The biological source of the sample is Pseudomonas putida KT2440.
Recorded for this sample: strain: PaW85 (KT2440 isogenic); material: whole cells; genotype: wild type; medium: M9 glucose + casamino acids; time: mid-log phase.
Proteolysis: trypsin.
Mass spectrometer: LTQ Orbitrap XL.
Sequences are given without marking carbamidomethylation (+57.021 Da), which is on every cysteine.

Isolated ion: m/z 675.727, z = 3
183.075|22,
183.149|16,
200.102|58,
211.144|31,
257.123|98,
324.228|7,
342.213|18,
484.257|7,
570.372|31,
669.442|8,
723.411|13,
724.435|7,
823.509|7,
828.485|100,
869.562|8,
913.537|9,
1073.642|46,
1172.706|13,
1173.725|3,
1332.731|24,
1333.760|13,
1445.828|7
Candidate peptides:
1) AQGLPLLCVGFSLVGPLRK	99%
Modified residues: only the fixed ones
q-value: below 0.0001
Source protein: Uncharacterized protein (PP_1795, Q88LY1)
Position in protein: 206-224
Protein's organism: Pseudomonas putida
Stretches of unproven order: A1-Q2, P5-L6, G10-F11, S12-L13, G15-K19
Explained peaks: 183.075 b2-NH3, 183.149 internal LP-CO, 200.102 b2, 211.144 internal LP, 257.123 b3, 324.228 internal LPL, 484.257 internal PLLC, 570.372 y5, 669.442 y6, 723.411 y13++, 828.485 y15++, 869.562 y8, 913.537 y17++, 1073.642 y10, 1172.706 y11, 1332.731 y12, 1445.828 y13